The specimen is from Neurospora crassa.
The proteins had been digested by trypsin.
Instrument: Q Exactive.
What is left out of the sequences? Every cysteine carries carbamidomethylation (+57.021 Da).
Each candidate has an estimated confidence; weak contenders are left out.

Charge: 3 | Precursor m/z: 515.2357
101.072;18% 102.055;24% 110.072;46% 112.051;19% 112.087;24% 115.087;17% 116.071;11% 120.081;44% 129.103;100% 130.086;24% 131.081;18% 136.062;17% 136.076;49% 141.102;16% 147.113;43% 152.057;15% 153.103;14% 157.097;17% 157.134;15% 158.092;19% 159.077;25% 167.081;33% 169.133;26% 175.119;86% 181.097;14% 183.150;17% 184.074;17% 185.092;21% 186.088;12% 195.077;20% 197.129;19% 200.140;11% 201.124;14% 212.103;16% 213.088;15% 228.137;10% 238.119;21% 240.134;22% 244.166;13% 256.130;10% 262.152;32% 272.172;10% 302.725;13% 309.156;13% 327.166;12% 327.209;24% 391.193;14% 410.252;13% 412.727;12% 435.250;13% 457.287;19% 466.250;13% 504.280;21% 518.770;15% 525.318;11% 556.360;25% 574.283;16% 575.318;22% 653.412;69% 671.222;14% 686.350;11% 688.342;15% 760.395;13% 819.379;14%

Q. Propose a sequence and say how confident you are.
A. ARS(ph)M(ox)ELGQALESR
Chance of being right: 99%

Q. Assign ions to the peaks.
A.
mz,ion
101.072,immonium Q
102.055,immonium E
112.087,immonium R-NH3
158.092,y1-NH3+
175.119,y1+
262.152,y2+
391.193,y3+
504.280,y4+
575.318,y5+
671.222,b5+
686.350,y6-NH3+
760.395,y7+

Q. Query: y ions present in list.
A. y1, y2, y3, y4, y5 and y7.

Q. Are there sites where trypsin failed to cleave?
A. 1 skipped, after R2.

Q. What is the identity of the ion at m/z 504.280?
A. It is y4+ at m/z 504.280: the last 4 residues (LESR), charge 1+.